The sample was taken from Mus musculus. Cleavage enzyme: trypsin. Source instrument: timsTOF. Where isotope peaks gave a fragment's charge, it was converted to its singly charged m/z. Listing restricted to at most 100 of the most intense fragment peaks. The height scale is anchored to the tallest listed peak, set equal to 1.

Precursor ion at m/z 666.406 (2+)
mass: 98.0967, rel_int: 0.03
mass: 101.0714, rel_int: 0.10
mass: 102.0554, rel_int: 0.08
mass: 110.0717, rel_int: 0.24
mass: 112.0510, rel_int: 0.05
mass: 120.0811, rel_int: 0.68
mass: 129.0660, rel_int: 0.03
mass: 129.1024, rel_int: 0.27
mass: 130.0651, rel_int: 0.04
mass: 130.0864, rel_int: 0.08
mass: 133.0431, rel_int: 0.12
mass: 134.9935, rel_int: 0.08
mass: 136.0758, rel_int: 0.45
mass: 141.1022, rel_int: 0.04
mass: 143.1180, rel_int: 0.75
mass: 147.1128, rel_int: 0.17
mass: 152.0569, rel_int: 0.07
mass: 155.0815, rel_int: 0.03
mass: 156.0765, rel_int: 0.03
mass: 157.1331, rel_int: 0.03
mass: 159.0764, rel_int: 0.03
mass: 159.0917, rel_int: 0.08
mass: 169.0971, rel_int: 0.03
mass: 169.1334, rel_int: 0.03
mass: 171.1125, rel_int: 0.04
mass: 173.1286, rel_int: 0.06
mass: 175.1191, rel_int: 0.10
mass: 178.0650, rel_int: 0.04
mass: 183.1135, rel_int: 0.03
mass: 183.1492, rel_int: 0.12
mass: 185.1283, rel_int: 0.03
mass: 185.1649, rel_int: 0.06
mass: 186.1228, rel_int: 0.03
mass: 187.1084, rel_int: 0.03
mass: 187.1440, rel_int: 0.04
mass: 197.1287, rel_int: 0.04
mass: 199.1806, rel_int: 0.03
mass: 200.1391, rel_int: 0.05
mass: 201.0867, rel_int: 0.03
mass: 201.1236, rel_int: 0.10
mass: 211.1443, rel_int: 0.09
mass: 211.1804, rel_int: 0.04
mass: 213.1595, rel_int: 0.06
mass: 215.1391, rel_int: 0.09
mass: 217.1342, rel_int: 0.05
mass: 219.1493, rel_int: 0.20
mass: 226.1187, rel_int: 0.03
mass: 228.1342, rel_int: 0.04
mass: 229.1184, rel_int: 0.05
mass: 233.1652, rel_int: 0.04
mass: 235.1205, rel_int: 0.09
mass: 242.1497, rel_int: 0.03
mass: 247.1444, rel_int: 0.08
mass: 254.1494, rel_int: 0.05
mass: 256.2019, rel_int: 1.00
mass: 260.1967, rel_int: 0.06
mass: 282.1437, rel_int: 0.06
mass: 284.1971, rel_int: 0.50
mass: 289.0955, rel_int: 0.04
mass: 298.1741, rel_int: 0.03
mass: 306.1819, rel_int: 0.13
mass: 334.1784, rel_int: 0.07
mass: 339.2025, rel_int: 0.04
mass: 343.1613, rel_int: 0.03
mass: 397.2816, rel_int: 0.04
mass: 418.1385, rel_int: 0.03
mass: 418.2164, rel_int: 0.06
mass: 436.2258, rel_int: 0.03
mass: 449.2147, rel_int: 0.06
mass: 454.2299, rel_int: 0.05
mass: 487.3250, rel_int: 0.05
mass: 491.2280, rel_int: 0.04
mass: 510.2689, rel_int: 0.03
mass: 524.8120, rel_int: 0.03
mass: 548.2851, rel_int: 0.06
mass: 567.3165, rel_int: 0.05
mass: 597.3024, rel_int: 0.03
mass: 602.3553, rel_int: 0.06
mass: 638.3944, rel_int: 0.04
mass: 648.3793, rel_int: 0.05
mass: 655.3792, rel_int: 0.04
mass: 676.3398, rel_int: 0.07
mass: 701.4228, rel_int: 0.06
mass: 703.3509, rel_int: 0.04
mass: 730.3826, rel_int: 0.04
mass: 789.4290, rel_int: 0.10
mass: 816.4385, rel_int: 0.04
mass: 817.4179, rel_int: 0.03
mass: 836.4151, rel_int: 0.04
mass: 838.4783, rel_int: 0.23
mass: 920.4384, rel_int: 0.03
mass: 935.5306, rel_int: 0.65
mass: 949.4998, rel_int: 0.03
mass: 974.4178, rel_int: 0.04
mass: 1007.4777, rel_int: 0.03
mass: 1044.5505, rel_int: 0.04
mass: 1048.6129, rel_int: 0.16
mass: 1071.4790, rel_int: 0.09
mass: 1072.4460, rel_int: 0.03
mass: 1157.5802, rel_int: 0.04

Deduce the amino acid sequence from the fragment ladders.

With m/z 666.406 and charge 2+, the precursor has a neutral mass of 1330.797 Da.

y ladder, read from the C-terminal end, beginning with water plus a proton (19.018):
y1 147.1128: +128.0950 = K
y2 260.1967: +113.0839 = L/I
y4 487.3250: +227.1283 = a gap consistent with A + R, or L/I + N, or Q + V
y5 602.3553: +115.0303 = D
y6 701.4228: +99.0675 = V
y7 838.4783: +137.0555 = H
y8 935.5306: +97.0523 = P
y9 1048.6129: +113.0823 = L/I
From the last y ion up to MH+: 283.19 = residues not identified by this step

b fragments, read from the N-terminus, starting with one proton (1.007):
b1 171.1125: +170.1052 = L/I with the terminal +57.02
b2 284.1971: +113.0846 = L/I
b3 397.2816: +113.0845 = L/I

Combined: [+57.0215]-LLLPHVD<gap 227.1283>LK. These steps give only the mass of each gap. L = Leu or Ile.

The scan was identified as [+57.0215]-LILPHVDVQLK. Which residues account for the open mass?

VQ weighs 227.127, for the gap of 227.1283.
Whole peptide: calculated 1330.797 Da, measured 1330.797.

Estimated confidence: 85%
Fragment matches: 101.0714 [immonium Q]; 110.0717 [immonium H]; 129.1024 [y_1-H2O]; 130.0864 [y_1-NH3]; 143.1180 [a_1]; 147.1128 [y_1]; 171.1125 [b_1]; 183.1492 [int LP-CO]; 200.1391 [int VQ-CO]; 211.1443 [int LP]; 228.1342 [int VQ]; 235.1205 [int PH]; 242.1497 [int QL]; 256.2019 [a_2]; 260.1967 [y_2]; 284.1971 [b_2]; 343.1613 [int DVQ]; 397.2816 [b_3]; 449.2147 [int PHVD]; 487.3250 [y_4]; 524.8120 [y_9^2]; 548.2851 [int PHVDV]; 602.3553 [y_5]; 676.3398 [int PHVDVQ]; 701.4228 [y_6]; 838.4783 [y_7]; 935.5306 [y_8]; 1048.6129 [y_9]